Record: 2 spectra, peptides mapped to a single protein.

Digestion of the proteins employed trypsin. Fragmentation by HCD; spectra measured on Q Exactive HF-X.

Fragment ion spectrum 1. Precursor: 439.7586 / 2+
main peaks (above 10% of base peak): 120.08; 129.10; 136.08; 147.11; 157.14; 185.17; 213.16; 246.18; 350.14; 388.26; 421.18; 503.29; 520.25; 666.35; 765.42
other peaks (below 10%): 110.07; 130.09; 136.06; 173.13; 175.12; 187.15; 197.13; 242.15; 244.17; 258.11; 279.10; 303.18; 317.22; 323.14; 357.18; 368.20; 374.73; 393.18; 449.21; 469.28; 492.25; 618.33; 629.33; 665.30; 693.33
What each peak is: y1-H2O at 129.10, y1-NH3 at 130.09, immonium Y at 136.08, y1 at 147.11, a2 at 185.17, b2 at 213.16, AAV internal at 242.15, y2 at 246.18, DAA internal at 258.11, YD internal at 279.10, y3 at 317.22, YDA internal at 350.14, DAAV internal at 357.18, y4 at 388.26, YDAA internal at 421.18, VYDA internal at 449.21, y5 at 503.29, y6 at 666.35, y7 at 765.42
Peptide: IVYDAAVK (0.99)

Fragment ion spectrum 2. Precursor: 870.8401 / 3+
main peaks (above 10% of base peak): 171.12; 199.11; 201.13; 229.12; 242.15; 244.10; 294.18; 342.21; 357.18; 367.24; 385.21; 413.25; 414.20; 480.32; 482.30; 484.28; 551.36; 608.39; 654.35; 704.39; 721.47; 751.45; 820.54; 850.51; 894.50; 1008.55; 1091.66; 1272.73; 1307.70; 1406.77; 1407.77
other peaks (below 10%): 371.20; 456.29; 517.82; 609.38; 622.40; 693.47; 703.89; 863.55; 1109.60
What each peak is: LG internal at 171.12, PT internal at 199.11, a2 at 201.13, b2 at 229.12, LAG internal at 242.15, y2 at 294.18, b3 at 342.21, b4 at 413.25, a5 at 456.29, PLGVL internal at 480.32, b5 at 484.28, PLGVLA internal at 551.36, y12++ at 654.35, y13++ at 703.89, y13++ isotope at 704.39, b8 at 751.45, b9 at 850.51, y8 at 894.50, y9 at 1008.55, b12 at 1091.66, y10 at 1109.60, y12 at 1307.70, y13 at 1406.77, y13 isotope at 1407.77
Peptide: VELAAPLGVLAGIVPTTNPTSTTIFK (0.99)

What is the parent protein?
Aldehyde-alcohol dehydrogenase (adhE, A0AB35G039, Leuconostoc gelidum).

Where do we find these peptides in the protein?
VELAAPLGVLAGIVPTTNPTSTTIFK (119-144), IVYDAAVK (173-180).

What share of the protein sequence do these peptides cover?
Coverage = 34/900 residues = 4%.